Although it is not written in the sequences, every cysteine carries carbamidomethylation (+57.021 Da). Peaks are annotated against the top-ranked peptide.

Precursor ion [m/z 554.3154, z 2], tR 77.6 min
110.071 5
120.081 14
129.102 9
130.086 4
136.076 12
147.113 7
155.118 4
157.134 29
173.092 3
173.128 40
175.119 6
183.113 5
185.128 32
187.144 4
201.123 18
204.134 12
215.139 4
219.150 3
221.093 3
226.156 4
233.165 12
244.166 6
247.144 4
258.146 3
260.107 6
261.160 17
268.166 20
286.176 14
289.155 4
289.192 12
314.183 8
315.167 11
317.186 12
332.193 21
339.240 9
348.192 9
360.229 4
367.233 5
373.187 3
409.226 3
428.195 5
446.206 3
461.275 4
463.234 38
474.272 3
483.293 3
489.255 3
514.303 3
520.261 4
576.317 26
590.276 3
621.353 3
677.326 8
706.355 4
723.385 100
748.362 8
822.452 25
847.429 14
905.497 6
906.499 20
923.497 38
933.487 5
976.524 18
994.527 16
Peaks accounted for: 147.113 y1 +K, 204.134 y2 +G, 332.193 y3 +Q, 463.234 y4 +M, 576.317 y5 +L, 723.385 y6 +F, 822.452 y7 +V, 923.497 y8 +T, 185.128 b2 +LA, 286.176 b3 +T, 129.102 y1-18, 130.086 y1-17, 314.183 y3-18, 315.167 y3-17, 446.206 y4-17, 706.355 y6-17, 905.497 y8-18, 976.524 y9-18, 489.255 y9-17^2, 268.166 b3-18, 367.233 b4-18, 514.303 b5-18, 157.134 a2, 173.092 int(AT), 173.128 int(TV-28), 183.113 int(TV-18), 201.123 int(TV), 219.150 int(VF-28), 233.165 int(FL-28), 247.144 int(VF), 260.107 int(MQ), 261.160 int(FL), 348.192 int(TVF), 360.229 int(VFL), 373.187 int(LMQ), 461.275 int(TVFL), 520.261 int(FLMQ), 120.081 F immonium
Peptide call: LATVFLMQGK 99%
Molecular formula: C51H86N12O13S
Precursor mass error: +0.4 ppm
Explained intensity: 76%
Bonds covered: 8 of 9
Protein match: Tetratricopeptide repeat protein 29 (g.19467, A0A1B6EWT9)
Protein positions: 397-406
Precursor neutral mass: 1106.616 Da
Stretches of unproven order: L1-A2

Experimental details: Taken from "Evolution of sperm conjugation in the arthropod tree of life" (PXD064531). The sample: organism: Cuerna striata; material: spermatostyles (pooled from several males); extract: SDS-PAGE gel slice, in-gel tryptic digest; fraction: gel slice 2. The sample was digested using trypsin. Measurements were performed with Orbitrap Fusion Lumos as the instrument.